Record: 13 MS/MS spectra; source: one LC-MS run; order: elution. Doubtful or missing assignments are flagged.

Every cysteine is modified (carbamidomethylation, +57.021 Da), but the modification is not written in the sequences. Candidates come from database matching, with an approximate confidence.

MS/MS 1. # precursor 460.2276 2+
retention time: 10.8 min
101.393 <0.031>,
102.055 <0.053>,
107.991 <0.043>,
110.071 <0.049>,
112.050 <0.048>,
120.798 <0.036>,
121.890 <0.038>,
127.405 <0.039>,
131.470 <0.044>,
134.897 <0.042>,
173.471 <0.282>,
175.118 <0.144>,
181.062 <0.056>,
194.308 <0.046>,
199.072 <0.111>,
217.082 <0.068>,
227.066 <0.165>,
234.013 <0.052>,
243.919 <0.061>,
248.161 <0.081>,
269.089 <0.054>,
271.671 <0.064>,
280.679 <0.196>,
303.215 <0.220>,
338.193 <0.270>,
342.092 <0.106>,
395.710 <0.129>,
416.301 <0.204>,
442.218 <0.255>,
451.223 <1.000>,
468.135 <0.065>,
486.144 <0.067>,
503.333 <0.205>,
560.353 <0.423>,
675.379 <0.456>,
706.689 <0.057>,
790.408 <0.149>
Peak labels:
y1	175.12
y2	303.22
y3	416.30
y4	503.33
y5	560.35
y5²⁺	280.68
y6	675.38
y6²⁺	338.19
y7	790.41
y7²⁺	395.71
y5-H2O²⁺	271.67
b2-H2O	227.07
b3-H2O	342.09
b5-H2O	486.14
a1	102.06
a2	217.08
precursor-H2O²⁺	451.22
Best match: EDDGSIKR, probability 0.99
Formula: C36H62N12O16 | Bond coverage: 7 of 7 | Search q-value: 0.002

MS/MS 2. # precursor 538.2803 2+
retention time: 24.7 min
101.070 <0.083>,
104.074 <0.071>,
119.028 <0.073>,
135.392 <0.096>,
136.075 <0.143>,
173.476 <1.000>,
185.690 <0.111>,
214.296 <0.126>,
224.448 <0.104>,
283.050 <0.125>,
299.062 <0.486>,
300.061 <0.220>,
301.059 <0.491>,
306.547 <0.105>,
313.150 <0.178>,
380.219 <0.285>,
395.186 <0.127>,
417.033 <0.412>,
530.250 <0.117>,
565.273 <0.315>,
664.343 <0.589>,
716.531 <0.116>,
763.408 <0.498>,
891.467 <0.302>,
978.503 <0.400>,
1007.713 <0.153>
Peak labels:
y4	565.27
y5	664.34
y6	763.41
y7	891.47
y8	978.50
b3	313.15
immonium Q	101.07
Best match: PSQVVFQDR, probability 0.99
Formula: C47H74N14O15 | Bond coverage: 5 of 8 | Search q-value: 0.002

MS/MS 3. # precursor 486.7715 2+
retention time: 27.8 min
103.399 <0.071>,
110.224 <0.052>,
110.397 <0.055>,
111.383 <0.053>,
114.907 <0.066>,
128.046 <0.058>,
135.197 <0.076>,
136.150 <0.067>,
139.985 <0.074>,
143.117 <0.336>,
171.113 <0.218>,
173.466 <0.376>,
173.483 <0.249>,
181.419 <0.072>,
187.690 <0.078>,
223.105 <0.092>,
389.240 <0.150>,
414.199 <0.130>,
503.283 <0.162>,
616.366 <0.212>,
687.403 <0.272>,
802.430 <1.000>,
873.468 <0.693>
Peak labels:
y3	389.24
y4	503.28
y5	616.37
y6	687.40
y7	802.43
y8	873.47
b2	171.11
a2	143.12
internal DALN	414.20
Best match: VADALNLQ(deam)K, probability 0.75; VADALN(deam)LQK, probability 0.20

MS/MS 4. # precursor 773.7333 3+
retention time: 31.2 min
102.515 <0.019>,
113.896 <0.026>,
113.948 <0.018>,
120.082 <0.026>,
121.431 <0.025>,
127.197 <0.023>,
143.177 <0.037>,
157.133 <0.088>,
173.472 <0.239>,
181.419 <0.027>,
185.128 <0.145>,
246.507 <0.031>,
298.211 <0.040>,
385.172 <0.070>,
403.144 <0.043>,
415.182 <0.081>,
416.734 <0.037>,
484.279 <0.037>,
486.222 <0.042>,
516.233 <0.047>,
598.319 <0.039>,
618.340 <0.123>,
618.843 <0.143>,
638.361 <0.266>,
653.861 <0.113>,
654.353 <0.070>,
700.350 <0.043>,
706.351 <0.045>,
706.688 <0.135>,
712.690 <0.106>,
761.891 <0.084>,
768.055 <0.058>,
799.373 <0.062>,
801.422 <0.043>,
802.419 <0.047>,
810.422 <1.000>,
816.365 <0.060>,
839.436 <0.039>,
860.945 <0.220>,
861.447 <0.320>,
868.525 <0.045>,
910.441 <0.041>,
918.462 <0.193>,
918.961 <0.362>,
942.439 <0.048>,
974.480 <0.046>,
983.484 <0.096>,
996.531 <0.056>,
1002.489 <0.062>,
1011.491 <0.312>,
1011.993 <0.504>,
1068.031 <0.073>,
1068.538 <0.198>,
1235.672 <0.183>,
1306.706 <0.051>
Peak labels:
y6	638.36
y12	1235.67
y12²⁺	618.34
y13	1306.71
y13²⁺	653.86
y15²⁺	761.89
y16²⁺	810.42
y17²⁺	860.95
y18²⁺	918.46
y20²⁺	1011.49
y21²⁺	1068.03
b2	185.13
b3	298.21
b5	484.28
b7	700.35
y16-H2O²⁺	801.42
y20-H2O²⁺	1002.49
a2	157.13
precursor-NH3³⁺	768.06
internal PSEA	385.17
internal GEDT	403.14
internal LGED	415.18
internal PAAETK	598.32
y12²⁺ iso1	618.84
y17²⁺ iso1	861.45
y18²⁺ iso1	918.96
y20²⁺ iso1	1011.99
Best match: ALLGEDTPSEAPAAETKPTPAPR, probability 0.90
Formula: C100H163N27O36 | Bond coverage: 9 of 22 | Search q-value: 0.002

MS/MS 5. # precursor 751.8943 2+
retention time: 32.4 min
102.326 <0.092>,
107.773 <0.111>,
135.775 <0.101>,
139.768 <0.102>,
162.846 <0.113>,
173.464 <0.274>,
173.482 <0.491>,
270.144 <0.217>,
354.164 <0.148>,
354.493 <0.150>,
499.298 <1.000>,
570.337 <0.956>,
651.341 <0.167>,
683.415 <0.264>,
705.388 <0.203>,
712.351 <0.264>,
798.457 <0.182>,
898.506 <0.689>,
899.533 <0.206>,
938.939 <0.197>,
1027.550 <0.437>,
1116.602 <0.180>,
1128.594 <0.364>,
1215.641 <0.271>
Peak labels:
y4	499.30
y5	570.34
y6	683.42
y8	898.51
y9	1027.55
y10	1128.59
y11	1215.64
b3-H2O	270.14
Best match: SSLSTETNIAPINR, probability 0.99
Formula: C62H107N19O24 | Bond coverage: 7 of 13 | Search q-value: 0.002

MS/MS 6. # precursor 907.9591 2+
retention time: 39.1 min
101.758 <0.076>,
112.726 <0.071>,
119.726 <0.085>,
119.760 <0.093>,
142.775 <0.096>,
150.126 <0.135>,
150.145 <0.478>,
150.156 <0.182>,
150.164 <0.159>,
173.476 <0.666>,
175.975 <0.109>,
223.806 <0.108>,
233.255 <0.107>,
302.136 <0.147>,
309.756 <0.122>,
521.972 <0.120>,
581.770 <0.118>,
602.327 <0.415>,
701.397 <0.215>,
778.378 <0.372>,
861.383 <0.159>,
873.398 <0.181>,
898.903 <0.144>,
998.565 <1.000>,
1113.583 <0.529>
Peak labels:
y6	602.33
y7	701.40
y10	998.57
y11	1113.58
b3	302.14
Best match: SVDVDSVDPSIVPATGTR, probability 0.90
Formula: C76H127N21O30 | Bond coverage: 5 of 17 | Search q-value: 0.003

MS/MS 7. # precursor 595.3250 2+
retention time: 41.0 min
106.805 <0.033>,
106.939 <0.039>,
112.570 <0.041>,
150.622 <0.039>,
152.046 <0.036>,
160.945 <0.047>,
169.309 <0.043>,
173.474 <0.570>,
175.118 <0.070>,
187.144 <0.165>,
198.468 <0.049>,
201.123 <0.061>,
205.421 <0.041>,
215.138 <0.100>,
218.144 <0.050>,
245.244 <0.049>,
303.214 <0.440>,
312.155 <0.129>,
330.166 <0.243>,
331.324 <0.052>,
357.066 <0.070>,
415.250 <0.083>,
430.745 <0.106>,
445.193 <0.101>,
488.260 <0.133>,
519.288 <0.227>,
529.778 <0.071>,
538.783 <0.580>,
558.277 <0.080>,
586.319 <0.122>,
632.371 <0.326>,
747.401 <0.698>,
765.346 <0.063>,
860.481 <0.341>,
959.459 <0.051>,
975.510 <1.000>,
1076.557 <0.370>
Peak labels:
y1	175.12
y2	303.21
y4	519.29
y5	632.37
y6	747.40
y7	860.48
y7²⁺	430.75
y8	975.51
y8²⁺	488.26
y9	1076.56
y9²⁺	538.78
b2	215.14
b3	330.17
b5	558.28
y9-H2O²⁺	529.78
b3-H2O	312.16
a2	187.14
precursor-H2O²⁺	586.32
internal TDID	445.19
Best match: ITDIDLTDKR, probability 0.99
Formula: C50H88N14O19 | Bond coverage: 8 of 9 | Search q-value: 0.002

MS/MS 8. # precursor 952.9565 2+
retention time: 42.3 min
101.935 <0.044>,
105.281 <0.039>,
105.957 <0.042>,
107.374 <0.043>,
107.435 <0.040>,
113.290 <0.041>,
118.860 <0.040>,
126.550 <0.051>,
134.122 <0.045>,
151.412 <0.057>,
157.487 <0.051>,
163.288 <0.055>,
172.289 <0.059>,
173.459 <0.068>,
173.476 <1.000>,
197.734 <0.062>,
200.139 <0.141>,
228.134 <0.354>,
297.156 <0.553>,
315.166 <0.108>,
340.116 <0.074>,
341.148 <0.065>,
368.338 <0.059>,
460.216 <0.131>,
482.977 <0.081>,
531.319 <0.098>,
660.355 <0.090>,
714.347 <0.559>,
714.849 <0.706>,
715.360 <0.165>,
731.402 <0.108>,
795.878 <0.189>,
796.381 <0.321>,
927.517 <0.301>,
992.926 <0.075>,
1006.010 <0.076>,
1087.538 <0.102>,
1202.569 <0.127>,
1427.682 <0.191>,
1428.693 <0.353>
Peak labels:
y5	531.32
y6	660.36
y7	731.40
y9	927.52
y10	1087.54
y13	1427.68
y13²⁺	714.35
y14²⁺	795.88
b2	228.13
b3	315.17
b3-H2O	297.16
b4-H2O	460.22
a2	200.14
internal PEN	341.15
y13²⁺ iso1	714.85
y14²⁺ iso1	796.38
Best match: NLSYPENCPVAEAEALK, probability 0.99
Formula: C82H129N21O29S | Bond coverage: 8 of 16 | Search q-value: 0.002

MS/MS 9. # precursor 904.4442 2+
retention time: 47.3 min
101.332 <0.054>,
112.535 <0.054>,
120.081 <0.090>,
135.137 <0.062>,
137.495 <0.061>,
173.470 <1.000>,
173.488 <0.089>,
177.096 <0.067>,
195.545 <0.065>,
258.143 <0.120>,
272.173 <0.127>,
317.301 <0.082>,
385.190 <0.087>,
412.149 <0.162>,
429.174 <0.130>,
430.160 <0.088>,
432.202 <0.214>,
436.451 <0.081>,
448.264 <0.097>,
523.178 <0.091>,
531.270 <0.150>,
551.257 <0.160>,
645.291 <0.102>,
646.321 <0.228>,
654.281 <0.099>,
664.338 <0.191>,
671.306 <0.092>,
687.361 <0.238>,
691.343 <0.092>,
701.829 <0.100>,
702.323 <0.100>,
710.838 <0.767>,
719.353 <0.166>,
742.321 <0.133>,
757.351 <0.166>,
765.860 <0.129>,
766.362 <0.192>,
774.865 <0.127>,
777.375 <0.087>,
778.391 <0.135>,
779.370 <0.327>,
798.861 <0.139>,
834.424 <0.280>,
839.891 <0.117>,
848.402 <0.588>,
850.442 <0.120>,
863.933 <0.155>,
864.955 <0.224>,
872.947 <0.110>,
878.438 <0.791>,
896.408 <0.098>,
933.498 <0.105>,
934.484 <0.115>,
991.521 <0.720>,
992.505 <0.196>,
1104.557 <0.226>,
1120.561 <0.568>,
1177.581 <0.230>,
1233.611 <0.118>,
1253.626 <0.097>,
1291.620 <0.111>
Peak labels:
y2	272.17
y3	432.20
y4	531.27
y6	687.36
y7	834.42
y8	933.50
y10	1104.56
y11	1233.61
b3	258.14
immonium F	120.08
Best match: SLGVAM(ox)EGNVFGVVCPR, probability 0.90
Formula: C77H126N22O24S2 | Bond coverage: 9 of 16 | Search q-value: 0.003

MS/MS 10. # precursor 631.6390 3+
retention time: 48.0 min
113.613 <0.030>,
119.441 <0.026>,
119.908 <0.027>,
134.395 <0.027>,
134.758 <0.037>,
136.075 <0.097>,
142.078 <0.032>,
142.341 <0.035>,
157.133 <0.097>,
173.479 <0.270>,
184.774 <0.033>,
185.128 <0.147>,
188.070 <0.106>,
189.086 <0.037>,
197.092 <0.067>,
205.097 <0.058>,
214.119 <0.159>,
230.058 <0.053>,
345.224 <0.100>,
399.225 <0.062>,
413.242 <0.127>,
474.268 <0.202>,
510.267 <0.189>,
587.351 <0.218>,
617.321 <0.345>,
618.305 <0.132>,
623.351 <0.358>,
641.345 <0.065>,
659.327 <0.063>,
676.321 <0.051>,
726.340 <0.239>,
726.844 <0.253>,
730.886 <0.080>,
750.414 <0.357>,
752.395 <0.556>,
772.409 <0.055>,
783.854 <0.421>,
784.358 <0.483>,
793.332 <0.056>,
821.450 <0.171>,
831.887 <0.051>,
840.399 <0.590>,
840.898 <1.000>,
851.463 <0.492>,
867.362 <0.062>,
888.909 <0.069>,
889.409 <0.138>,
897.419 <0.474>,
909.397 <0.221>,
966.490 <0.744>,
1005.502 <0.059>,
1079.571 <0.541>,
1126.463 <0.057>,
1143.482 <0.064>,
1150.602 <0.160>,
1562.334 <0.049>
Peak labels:
y3	345.22
y4	474.27
y5	587.35
y6	750.41
y7	821.45
y12²⁺	726.34
y13²⁺	783.85
y14²⁺	840.40
y15²⁺	897.42
b2	214.12
b8	909.40
b10	1143.48
y14-NH3²⁺	831.89
y15-NH3²⁺	888.91
b2-NH3	197.09
b10-NH3	1126.46
internal LEGI	413.24
immonium Y	136.08
y12²⁺ iso1	726.84
y13²⁺ iso1	784.36
y14²⁺ iso1	840.90
y15-NH3²⁺ iso1	889.41
Best match: VNLDTDTQYAYLEGIR with a sodium ion in place of a proton (+21.982 Da) (unlocalised), probability 0.90

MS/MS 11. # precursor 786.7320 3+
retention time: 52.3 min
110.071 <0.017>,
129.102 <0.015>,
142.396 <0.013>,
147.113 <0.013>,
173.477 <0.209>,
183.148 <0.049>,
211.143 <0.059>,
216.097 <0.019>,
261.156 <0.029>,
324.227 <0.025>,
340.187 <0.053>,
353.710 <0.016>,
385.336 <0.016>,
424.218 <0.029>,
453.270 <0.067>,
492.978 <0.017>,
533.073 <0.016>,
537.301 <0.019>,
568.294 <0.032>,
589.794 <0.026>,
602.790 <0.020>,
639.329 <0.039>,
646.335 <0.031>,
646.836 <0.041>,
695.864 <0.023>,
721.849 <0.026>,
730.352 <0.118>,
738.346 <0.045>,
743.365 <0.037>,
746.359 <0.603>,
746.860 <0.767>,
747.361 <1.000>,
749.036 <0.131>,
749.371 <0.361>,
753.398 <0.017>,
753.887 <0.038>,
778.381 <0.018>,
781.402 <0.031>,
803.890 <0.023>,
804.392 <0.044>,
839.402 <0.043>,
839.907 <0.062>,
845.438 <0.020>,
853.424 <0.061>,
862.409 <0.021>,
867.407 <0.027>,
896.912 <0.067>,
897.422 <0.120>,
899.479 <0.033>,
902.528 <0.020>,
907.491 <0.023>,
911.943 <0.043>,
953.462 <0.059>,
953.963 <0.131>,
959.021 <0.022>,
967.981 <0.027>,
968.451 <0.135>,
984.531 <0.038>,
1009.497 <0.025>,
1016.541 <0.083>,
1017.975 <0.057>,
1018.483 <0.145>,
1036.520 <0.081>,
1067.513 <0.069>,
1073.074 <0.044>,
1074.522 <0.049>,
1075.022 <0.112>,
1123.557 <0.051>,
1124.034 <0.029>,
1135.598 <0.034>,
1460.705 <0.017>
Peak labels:
y1	147.11
y2	261.16
y3	424.22
y4	537.30
y7	853.42
y8	968.45
y9	1067.51
y10²⁺	602.79
y13²⁺	730.35
y14²⁺	803.89
y15²⁺	839.40
y16²⁺	896.91
y17²⁺	953.46
y18²⁺	1017.98
y19²⁺	1074.52
y20³⁺	749.04
b2	211.14
b3	324.23
b4	453.27
b8	899.48
b12²⁺	646.34
b13²⁺	695.86
b18²⁺	967.98
y1-H2O	129.10
y13-NH3²⁺	721.85
a2	183.15
immonium H	110.07
b12²⁺ iso1	646.84
y14²⁺ iso1	804.39
y15²⁺ iso1	839.91
y17²⁺ iso1	953.96
y19²⁺ iso1	1075.02
Best match: IPLELDAFPSAHVN(deam)GCVLYNK, probability 0.99
Formula: C107H164N26O32S | Bond coverage: 16 of 20 | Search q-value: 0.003

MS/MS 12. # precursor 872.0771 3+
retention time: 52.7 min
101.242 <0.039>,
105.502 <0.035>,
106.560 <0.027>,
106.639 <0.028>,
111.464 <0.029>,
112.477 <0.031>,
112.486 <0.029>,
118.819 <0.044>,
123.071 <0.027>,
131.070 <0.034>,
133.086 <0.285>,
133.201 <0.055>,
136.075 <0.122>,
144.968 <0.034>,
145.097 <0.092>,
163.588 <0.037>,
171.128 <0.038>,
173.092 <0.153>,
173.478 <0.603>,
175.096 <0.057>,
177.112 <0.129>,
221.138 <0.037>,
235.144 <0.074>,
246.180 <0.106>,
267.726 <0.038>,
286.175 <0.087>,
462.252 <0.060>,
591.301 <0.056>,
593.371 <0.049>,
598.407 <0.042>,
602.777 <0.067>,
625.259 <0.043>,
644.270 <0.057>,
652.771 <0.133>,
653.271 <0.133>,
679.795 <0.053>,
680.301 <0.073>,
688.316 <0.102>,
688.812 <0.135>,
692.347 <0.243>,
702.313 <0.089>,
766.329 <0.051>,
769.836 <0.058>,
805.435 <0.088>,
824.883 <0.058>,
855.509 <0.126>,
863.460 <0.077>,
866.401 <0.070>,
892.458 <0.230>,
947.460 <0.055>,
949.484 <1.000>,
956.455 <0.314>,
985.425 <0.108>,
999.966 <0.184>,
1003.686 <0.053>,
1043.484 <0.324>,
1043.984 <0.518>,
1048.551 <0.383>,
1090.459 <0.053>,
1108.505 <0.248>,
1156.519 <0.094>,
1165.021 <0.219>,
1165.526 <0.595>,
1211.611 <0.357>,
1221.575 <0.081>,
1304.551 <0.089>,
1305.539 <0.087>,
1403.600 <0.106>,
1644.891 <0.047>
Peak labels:
y2	246.18
y4	462.25
y5	591.30
y6	692.35
y7	805.44
y8	892.46
y9	949.48
y10	1048.55
y11	1211.61
y17²⁺	956.46
y18²⁺	999.97
y19²⁺	1043.48
y21²⁺	1165.02
y22²⁺	1221.58
b2	173.09
b3	286.18
b12	1304.55
b13	1403.60
y17-H2O²⁺	947.46
y21-NH3²⁺	1156.52
a2	145.10
precursor-NH3³⁺	866.40
immonium Y	136.08
y19²⁺ iso1	1043.98
y21²⁺ iso1	1165.53
Best match: TAINESSPYFDGVYVGSLTETDVK and a sodium ion in place of a proton (+21.982 Da), position not fixed by the fragments, probability 0.90

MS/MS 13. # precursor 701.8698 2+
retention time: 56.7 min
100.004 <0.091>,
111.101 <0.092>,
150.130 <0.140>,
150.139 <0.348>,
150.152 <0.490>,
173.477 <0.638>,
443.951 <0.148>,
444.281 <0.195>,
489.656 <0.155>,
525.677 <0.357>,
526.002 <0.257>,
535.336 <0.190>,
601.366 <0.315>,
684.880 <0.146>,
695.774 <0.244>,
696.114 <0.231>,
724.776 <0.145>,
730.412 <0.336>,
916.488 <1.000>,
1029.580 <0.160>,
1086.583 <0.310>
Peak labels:
y5	601.37
y6	730.41
y7	916.49
y8	1029.58
y9	1086.58
Best match: GASTGIWEALELR, probability 0.90
Formula: C62H99N17O20 | Bond coverage: 5 of 12 | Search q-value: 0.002

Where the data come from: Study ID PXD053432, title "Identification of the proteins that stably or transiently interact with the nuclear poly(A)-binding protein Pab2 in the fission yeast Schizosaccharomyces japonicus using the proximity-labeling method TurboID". The biological material was derived from Schizosaccharomyces japonicus. Sample details: material: vegetative cells; genotype: parental strain (untagged); treatment: no bait (parental control); extract: streptavidin enrichment of biotinylated proteins. The proteins underwent trypsin digestion. Fragmentation was carried out by HCD, with Orbitrap Fusion as the instrument.